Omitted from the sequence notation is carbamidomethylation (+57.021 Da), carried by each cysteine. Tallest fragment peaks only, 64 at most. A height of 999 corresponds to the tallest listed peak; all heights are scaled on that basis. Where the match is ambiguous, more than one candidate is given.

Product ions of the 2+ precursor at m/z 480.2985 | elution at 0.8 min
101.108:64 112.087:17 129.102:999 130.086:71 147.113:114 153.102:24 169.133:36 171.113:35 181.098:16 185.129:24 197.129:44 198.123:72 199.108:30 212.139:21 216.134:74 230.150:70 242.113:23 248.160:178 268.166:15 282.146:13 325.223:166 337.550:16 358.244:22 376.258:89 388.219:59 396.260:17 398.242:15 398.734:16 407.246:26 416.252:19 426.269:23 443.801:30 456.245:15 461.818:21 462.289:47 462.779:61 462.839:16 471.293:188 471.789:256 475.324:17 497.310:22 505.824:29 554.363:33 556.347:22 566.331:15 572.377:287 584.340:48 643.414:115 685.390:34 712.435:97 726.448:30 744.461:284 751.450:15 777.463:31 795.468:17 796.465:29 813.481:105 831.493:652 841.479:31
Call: KSTAPVKTK
Conf.: 99%
Precursor mass error: +1.4 ppm
Fragment assignments: 147.113 [y1], 248.160 [y2], 376.258 [y3], 475.324 [y4], 572.377 [y5], 643.414 [y6], 744.461 [y7], 831.493 [y8], 416.252 [y8++], 216.134 [b2], 388.219 [b4], 584.340 [b6], 712.435 [b7], 813.481 [b8], 407.246 [b8++], 129.102 [y1-H2O], 130.086 [y1-NH3], 230.150 [y2-H2O], 358.244 [y3-H2O], 554.363 [y5-H2O], 726.448 [y7-H2O], 198.123 [b2-H2O], 199.108 [b2-NH3], 566.331 [b6-H2O], 795.468 [b8-H2O], 398.242 [b8-H2O++], 398.734 [b8-NH3++], 101.108 [a1], 556.347 [a6], 471.293 [p-H2O++], 471.789 [p-NH3++], 169.133 [PV-CO internal], 197.129 [PV internal], 268.166 [APV internal], 325.223 [PVK internal], 396.260 [APVK internal], 426.269 [PVKT internal]

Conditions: The sample comes from Homo sapiens. Sample details: strain: SUP-B15; material: cells; extract: HLA class I bound peptides (immunoprecipitation); method: Q Exactive. Ion dissociation was performed by HCD.